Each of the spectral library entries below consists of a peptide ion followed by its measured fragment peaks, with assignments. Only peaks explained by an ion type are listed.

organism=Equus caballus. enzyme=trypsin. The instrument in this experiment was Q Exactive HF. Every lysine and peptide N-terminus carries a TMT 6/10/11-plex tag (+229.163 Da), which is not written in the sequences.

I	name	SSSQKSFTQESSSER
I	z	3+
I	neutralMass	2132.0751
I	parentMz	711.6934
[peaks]
	(112.087, 70) immonium R-NH3
	(158.092, 127) y1-NH3
	(175.119, 795) y1
	(230.170, 999) cleaved tag
	(287.135, 67) y2-NH3
	(289.207, 109) a1
	(317.202, 161) b1
	(374.167, 63) y3-NH3
	(404.233, 95) b2
	(478.225, 66) y4
	(488.794, 182) b5^2
	(491.265, 121) b3
	(532.311, 211) b6^2
	(565.257, 337) y5
	(605.844, 249) b7^2
	(619.325, 99) b4
	(656.368, 186) b8^2
	(694.299, 144) y6
	(705.695, 316) precursor-H2O^3
	(720.397, 214) b9^2
	(757.885, 80) y11^2
	(784.919, 269) b10^2
	(822.358, 154) y7
	(865.428, 72) y13^2
	(871.951, 88) b12^2
	(908.945, 80) y14^2
	(923.404, 186) y8
	(1070.476, 139) y9
	(1157.508, 162) y10
$$$$
Confidence in the match: high

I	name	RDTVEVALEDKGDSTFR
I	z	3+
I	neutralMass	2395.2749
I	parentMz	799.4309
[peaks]
	(120.081, 205) immonium F
	(158.092, 77) y1-NH3
	(175.119, 604) y1
	(230.170, 734) cleaved tag
	(305.160, 79) y2-NH3
	(322.187, 62) y2
	(386.271, 184) b1
	(415.731, 178) b5^2
	(465.264, 90) b6^2
	(484.271, 73) b2-NH3
	(500.785, 155) b7^2
	(501.299, 120) b2
	(510.267, 999) y4
	(520.290, 702) y7^2
	(530.314, 93) internal DKG
	(577.803, 209) y8^2
	(682.316, 62) y6
	(783.916, 105) y12^2
	(784.423, 121) y12^2 isotope
	(793.427, 232) precursor-H2O^3
	(793.758, 981) precursor-NH3^3
	(813.429, 100) b5-NH3
	(830.456, 166) b5
	(912.499, 68) b6-NH3
	(935.502, 99) b13-NH3^2
	(944.015, 529) b13^2
	(948.499, 82) y15^2
	(1000.565, 80) b7
	(1006.010, 136) y16^2
	(1039.573, 71) y7
	(1242.687, 79) b9
	(1283.644, 65) y9
	(1340.688, 85) b10-NH3
	(1357.716, 389) b10
	(1396.724, 64) y10
$$$$
Confidence in the match: high